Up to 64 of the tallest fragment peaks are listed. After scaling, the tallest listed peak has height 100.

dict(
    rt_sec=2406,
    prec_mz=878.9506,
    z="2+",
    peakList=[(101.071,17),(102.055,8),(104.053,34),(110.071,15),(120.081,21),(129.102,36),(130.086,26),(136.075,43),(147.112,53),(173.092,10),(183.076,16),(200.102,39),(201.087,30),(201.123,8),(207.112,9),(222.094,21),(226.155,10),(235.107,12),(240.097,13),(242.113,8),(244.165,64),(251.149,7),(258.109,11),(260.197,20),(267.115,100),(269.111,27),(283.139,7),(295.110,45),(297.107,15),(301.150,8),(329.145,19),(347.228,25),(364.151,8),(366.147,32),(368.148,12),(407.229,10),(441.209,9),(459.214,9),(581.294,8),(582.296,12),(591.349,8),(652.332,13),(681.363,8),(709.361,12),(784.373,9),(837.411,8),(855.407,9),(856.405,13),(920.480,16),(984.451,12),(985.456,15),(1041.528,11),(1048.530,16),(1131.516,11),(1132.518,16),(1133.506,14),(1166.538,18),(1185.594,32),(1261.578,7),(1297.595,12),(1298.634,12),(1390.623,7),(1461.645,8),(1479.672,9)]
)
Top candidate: AQTSALHQAEEMLSIK (99%)
Elemental formula: C74H125N21O26S; Monoisotopic mass: 1755.8825 Da; Matched intensity: 41%; Bonds covered: 11 of 15; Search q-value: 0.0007; Protein: Tubulin-specific chaperone A (PCOR1329_LOCUS28057, A0ABN9SCI3); Location: 65-80; Observed mass: 1755.887 Da; Residues the ladder does not order: A1-Q2, S4-A5, A9-E11
Ions assigned:
* 147.112 = y1
* 260.197 = y2
* 347.228 = y3
* 591.349 = y5
* 920.480 = y8
* 1048.530 = y9
* 1185.594 = y10
* 200.102 = b2
* 301.150 = b3
* 459.214 = b5
* 709.361 = b7
* 837.411 = b8
* 1166.538 = b11
* 1297.595 = b12
* 129.102 = y1-18
* 130.086 = y1-17
* 183.076 = b2-17
* 283.139 = b3-18
* 441.209 = b5-18
* 1479.672 = b14-18
* 681.363 = a7
* 329.145 = int(QAE)
* 101.071 = immonium Q
* 102.055 = immonium E
* 104.053 = immonium M
* 110.071 = immonium H

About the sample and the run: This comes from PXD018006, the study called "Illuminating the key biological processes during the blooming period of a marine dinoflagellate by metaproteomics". The biological source of the sample is Prorocentrum donghaiense. Sample conditions: material: cells (field phytoplankton); setting: coastal sea, dinoflagellate bloom area; extract: tryptic peptides, high-pH reversed-phase fraction. The protein sample was treated with trypsin for digestion. Instrument: Q Exactive HF; fragmentation: HCD.